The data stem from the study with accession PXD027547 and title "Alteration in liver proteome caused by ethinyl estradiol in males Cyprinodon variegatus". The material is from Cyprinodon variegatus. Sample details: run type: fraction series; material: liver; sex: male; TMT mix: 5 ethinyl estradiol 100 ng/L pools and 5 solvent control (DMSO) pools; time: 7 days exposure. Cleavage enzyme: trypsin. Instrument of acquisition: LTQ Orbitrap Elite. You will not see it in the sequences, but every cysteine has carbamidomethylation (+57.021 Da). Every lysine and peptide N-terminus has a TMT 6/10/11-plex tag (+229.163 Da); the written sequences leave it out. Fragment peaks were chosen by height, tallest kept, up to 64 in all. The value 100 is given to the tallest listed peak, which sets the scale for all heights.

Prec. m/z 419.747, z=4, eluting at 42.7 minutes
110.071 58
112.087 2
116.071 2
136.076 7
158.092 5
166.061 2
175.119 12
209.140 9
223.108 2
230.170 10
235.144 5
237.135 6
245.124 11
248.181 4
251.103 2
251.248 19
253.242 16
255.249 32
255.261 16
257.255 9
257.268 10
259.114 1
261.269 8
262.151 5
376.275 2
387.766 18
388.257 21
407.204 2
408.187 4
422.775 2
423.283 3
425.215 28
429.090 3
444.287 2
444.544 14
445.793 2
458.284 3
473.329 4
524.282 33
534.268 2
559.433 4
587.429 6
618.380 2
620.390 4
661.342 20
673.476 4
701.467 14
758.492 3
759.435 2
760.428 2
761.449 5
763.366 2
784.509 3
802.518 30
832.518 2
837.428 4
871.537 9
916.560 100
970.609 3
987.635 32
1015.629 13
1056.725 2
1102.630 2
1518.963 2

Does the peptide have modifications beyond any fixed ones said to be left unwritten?
No, none to report.

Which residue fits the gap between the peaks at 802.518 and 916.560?
Gap 114.042: asparagine (N), residue mass 114.043.

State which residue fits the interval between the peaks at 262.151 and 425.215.
gap=163.064; residue=tyrosine (Y); residue mass=163.063

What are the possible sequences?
{"KNTNVHVYSR": "99%"}

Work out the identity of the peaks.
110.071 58 Imm-H
112.087 2 Imm-R-NH3
116.071 2 ?
136.076 7 Imm-Y
158.092 5 y1-NH3
166.061 2 ?
175.119 12 y1
209.140 9 int. VH-CO
223.108 2 int. YS-CO
230.170 10 intact tag
235.144 5 ?
237.135 6 int. VH
245.124 11 y2-NH3
248.181 4 ?
251.103 2 int. YS
251.248 19 ?
253.242 16 ?
255.249 32 ?
255.261 16 ?
257.255 9 ?
257.268 10 ?
259.114 1 ?
261.269 8 ?
262.151 5 y2
376.275 2 ?
387.766 18 ?
388.257 21 ?
407.204 2 y3-H2O
408.187 4 y3-NH3
422.775 2 ?
423.283 3 ?
425.215 28 y3
429.090 3 ?
444.287 2 ?
444.544 14 ?
445.793 2 ?
458.284 3 ?
473.329 4 ?
524.282 33 y4
534.268 2 ?
559.433 4 a1
587.429 6 b1
618.380 2 ?
620.390 4 ?
661.342 20 y5
673.476 4 a2
701.467 14 b2
758.492 3 ?
759.435 2 ?
760.428 2 ?
761.449 5 ?
763.366 2 ?
784.509 3 b3-H2O
802.518 30 b3
832.518 2 ?
837.428 4 ?
871.537 9 ?
916.560 100 b4
970.609 3 ?
987.635 32 a5
1015.629 13 b5
1056.725 2 ?
1102.630 2 ?
1518.963 2 ?